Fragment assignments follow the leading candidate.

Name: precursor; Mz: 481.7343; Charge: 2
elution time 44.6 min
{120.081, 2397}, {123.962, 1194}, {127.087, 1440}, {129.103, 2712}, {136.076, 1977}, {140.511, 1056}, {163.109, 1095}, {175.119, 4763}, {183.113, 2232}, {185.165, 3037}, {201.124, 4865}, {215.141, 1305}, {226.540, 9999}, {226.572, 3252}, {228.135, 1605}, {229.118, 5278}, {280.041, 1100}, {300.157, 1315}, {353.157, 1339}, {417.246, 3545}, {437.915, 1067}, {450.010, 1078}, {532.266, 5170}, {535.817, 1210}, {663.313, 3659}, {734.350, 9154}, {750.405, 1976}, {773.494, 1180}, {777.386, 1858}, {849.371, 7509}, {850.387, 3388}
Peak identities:
y1 +R 175.119
y3 +LE 417.246
y4 +D 532.266
y5 +M 663.313
y6 +A 734.350
y7 +D 849.371
b2 +LD 229.118
b3 +A 300.157
a2 201.124
Match: LDAMDLER [99%]
Formula: C39H67N11O15S | Error: +0.2 ppm | Share of listed intensity explained: 49% | Bond coverage: 6 of 7 | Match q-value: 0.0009 | Residues the ladder does not order: L6-E7

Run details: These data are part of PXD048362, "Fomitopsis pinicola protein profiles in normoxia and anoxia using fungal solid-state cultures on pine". The sample comes from Fomitopsis pinicola. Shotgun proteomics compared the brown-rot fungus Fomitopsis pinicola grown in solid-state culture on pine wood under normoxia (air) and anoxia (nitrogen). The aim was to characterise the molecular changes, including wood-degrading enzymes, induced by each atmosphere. Protein cleavage by trypsin. Acquisition was done on Orbitrap Exploris 480.